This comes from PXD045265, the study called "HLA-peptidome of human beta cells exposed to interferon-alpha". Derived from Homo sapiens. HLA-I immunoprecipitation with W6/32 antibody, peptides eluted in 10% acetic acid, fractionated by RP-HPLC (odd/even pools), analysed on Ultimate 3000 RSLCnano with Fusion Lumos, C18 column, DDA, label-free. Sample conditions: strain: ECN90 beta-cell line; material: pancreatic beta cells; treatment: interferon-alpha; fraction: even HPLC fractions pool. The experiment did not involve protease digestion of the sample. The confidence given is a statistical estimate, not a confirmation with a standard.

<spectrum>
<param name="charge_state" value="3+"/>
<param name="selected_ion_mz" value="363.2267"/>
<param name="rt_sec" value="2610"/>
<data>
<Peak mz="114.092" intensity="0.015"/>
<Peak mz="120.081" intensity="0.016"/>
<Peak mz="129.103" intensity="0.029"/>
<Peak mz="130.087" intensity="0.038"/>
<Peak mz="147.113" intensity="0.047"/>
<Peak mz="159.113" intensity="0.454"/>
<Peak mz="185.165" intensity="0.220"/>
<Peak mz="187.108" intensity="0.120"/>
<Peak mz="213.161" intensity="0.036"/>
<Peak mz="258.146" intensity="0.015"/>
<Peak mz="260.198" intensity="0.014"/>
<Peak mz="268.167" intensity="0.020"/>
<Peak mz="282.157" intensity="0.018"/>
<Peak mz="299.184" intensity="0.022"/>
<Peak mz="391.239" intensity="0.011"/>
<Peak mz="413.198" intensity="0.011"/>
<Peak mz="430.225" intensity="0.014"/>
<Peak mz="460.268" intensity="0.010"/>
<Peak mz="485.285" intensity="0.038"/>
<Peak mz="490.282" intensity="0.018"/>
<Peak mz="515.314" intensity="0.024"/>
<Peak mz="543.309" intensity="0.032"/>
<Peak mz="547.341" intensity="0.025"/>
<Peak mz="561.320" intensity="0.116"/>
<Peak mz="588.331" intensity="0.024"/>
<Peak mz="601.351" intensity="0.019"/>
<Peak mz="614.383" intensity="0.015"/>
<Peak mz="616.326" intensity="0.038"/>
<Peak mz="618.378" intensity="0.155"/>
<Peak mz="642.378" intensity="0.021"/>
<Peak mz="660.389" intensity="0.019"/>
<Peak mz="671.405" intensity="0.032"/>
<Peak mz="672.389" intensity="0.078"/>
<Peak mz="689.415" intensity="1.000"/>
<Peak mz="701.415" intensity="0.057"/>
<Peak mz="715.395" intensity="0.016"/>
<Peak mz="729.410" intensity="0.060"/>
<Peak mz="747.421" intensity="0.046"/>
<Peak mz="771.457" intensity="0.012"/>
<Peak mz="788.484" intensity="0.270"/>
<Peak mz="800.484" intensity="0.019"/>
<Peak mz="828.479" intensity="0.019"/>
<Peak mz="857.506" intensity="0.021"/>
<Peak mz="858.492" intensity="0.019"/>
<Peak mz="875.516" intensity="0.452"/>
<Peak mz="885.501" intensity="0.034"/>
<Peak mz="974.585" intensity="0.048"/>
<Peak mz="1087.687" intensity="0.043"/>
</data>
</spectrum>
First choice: IVSVAARMLK, probability 0.99
Mods: none; Calculated mass: 1086.6583 Da; Precursor mass error: -0.1 ppm; Matched intensity: 81%; Cleavages seen: 9 of 9; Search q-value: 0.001; Protein: Isochorismatase domain-containing protein 2 (ISOC2, Q96AB3); Protein's organism: Homo sapiens; Residues whose order the peaks leave open: none
Peak assignments: y1 +K = 147.113 | y2 +L = 260.198 | y3 +M = 391.239 | y4 +R = 547.341 | y5 +A = 618.378 | y6 +A = 689.415 | y7 +V = 788.484 | y8 +S = 875.516 | y9 +V = 974.585 | b2 +IV = 213.161 | b8 = 828.479 | y1-18 = 129.103 | y1-17 = 130.087 | y5-17 = 601.351 | y6-17 = 672.389 | y7-17 = 771.457 | y8-18 = 857.506 | y8-17 = 858.492 | a2 = 185.165 | a8 = 800.484 | int. VS-28 = 159.113 | int. VS = 187.108 | int. SVA = 258.146 | int. AAR = 299.184 | int. AARM = 430.225